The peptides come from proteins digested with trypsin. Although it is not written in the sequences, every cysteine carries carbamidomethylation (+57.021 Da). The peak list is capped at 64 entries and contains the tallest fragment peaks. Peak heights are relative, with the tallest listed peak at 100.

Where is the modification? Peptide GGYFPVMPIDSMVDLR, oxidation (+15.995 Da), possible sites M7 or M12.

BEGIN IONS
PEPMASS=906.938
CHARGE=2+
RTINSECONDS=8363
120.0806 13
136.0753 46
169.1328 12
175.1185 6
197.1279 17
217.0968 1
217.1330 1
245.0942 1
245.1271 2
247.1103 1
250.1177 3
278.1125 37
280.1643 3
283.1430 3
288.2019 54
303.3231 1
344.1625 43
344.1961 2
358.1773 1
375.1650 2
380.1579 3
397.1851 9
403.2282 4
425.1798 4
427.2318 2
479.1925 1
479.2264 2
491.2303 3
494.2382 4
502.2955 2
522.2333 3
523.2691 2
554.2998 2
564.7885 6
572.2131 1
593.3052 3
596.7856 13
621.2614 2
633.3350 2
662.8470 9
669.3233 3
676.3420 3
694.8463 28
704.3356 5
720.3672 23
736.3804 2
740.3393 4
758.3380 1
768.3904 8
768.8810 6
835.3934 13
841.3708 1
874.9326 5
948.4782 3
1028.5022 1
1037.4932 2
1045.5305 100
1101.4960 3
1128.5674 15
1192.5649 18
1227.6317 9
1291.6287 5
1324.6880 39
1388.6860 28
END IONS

So it is M7: GGYFPVM(ox)PIDSMVDLR. It is M7, and not M12, that fits y6 at 720.3672, y7 at 835.3934 and y9 at 1045.5305.

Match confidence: firm, 99%
Peak identities: 120.0806: imm(F), 136.0753: imm(Y), 169.1328: int(PV-CO), 175.1185: y1, 197.1279: int(PV), 217.1330: int(FP-CO), 245.0942: int(M(ox)P), 245.1271: int(FP), 247.1103: int(VM(ox)), 250.1177: a3, 278.1125: b3, 288.2019: y2, 344.1625: int(PVM(ox)), 344.1961: int(FPV), 358.1773: int(M(ox)PI), 397.1851: a4, 403.2282: y3, 425.1798: b4, 491.2303: int(FPVM(ox)), 494.2382: a5, 502.2955: y4, 522.2333: b5, 523.2691: y9++, 554.2998: int(PVM(ox)PI), 564.7885: y10-CH4SO++, 596.7856: y10++, 633.3350: y5, 662.8470: y12-CH4SO++, 669.3233: int(PVM(ox)PID), 694.8463: y12++, 704.3356: b7-CH4SO, 720.3672: y6, 835.3934: y7, 874.9326: precursor-CH4SO++, 948.4782: y8, 1028.5022: y9-NH3, 1045.5305: y9, 1128.5674: y10-CH4SO, 1192.5649: y10, 1227.6317: y11-CH4SO, 1291.6287: y11, 1324.6880: y12-CH4SO, 1388.6860: y12